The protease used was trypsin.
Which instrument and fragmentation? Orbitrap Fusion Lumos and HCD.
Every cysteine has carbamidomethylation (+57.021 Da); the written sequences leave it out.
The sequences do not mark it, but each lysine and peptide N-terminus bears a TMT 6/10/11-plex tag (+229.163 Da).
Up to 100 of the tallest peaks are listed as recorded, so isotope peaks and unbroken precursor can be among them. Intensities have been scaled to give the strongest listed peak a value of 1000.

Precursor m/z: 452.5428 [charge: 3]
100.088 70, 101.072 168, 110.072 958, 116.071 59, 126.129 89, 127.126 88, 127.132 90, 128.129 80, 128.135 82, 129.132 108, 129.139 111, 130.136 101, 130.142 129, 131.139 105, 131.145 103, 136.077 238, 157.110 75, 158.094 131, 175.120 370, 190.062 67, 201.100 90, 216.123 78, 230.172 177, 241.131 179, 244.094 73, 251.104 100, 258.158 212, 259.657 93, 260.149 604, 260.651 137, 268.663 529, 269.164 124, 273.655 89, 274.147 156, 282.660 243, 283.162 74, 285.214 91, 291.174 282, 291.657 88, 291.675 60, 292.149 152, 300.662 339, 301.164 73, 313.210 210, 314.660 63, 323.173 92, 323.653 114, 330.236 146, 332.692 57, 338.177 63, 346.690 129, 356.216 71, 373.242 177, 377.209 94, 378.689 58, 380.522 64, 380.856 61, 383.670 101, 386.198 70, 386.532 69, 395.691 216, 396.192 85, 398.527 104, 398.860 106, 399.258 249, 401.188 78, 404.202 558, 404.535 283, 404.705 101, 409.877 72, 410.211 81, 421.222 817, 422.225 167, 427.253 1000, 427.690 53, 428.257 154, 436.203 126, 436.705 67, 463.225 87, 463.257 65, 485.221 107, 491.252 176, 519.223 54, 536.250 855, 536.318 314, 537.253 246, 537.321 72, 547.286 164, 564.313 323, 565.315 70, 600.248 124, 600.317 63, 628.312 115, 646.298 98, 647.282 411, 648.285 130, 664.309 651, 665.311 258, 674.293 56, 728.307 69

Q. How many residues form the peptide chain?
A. It contains 8 residues.

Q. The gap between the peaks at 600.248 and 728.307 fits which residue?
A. A gap of 128.059 fits glutamine (Q), residue mass 128.059.

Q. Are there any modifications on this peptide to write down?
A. Yes, record oxidation on M1 and oxidation on M7.

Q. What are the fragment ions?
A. 101.072 [imm(Q)]; 110.072 [imm(H)]; 126.129 [tag reporter]; 127.126 [tag reporter]; 127.132 [tag reporter]; 128.129 [tag reporter]; 128.135 [tag reporter]; 129.132 [tag reporter]; 129.139 [tag reporter]; 130.136 [tag reporter]; 130.142 [tag reporter]; 131.139 [tag reporter]; 131.145 [tag reporter]; 136.077 [imm(Y)]; 157.110 [y1-H2O+]; 158.094 [y1-NH3+]; 175.120 [y1+]; 230.172 [intact tag]; 258.158 [y2-CH4SO+]; 314.660 [b3++]; 377.209 [b1+]; 378.689 [b4++]; 421.222 [y3-CH4SO+]; 422.225 [y3-CH4SO+ iso1]; 427.253 [b2-CH4SO+]; 427.690 [b5-NH3++]; 428.257 [b2-CH4SO+ iso1]; 436.203 [b5++]; 436.705 [b5++ iso1]; 463.257 [a2+]; 485.221 [y3+]; 491.252 [b2+]; 536.250 [y4-CH4SO+]; 537.253 [y4-CH4SO+ iso1]; 564.313 [b3-CH4SO+]; 565.315 [b3-CH4SO+ iso1]; 600.248 [y4+]; 600.317 [a3+]; 628.312 [b3+]; 664.309 [y5-CH4SO+]; 665.311 [y5-CH4SO+ iso1]; 728.307 [y5+]

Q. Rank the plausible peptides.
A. M[Oxidation]NHQDYM[Oxidation]R (prob. 99%)

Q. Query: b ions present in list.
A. b1, b2, b3, b4 and b5.

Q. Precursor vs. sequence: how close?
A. Theoretical m/z 452.5393; mass error +7.7 ppm.

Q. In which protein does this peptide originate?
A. tRNA-specific adenosine deaminase (tadA, B8FXX4), residues 1 to 8.

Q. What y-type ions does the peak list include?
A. y1, y3, y4 and y5.